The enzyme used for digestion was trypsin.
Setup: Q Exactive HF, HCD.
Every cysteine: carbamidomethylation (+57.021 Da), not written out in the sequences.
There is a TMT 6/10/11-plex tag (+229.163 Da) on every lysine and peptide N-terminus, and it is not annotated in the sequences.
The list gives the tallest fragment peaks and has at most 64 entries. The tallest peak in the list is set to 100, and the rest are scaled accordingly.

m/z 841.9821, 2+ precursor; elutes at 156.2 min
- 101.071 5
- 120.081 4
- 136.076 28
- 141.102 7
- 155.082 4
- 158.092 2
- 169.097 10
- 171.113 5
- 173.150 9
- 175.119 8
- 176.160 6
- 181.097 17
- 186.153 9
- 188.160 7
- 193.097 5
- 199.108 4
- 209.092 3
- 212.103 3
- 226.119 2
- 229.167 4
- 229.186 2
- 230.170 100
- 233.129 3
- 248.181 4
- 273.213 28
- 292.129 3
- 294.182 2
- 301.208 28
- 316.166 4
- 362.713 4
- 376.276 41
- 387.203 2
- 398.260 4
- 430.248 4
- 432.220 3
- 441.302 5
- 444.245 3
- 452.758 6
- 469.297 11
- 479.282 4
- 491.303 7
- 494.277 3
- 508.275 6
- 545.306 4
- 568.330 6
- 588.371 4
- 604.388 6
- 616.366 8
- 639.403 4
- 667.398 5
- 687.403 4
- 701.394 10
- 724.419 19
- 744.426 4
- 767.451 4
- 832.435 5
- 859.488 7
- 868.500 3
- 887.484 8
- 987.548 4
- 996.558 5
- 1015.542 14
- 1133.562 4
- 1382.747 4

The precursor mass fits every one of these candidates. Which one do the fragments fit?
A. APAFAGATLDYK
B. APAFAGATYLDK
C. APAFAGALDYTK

Pick B, APAFAGATYLDK. A count of matched b and y ions gives 11 for A, 13 for B and 10 for C.

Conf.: almost certain, 99%
Interpreted peaks: 120.081 = immonium F; 136.076 = immonium Y; 230.170 = tag ion; 273.213 = a1; 301.208 = b1; 316.166 = PAF internal; 376.276 = y1; 387.203 = PAFA internal; 398.260 = b2; 441.302 = a3; 469.297 = b3; 491.303 = y2; 588.371 = a4; 604.388 = y3; 616.366 = b4; 687.403 = b5; 744.426 = b6; 767.451 = y4; 868.500 = y5; 996.558 = y7; 1382.747 = y11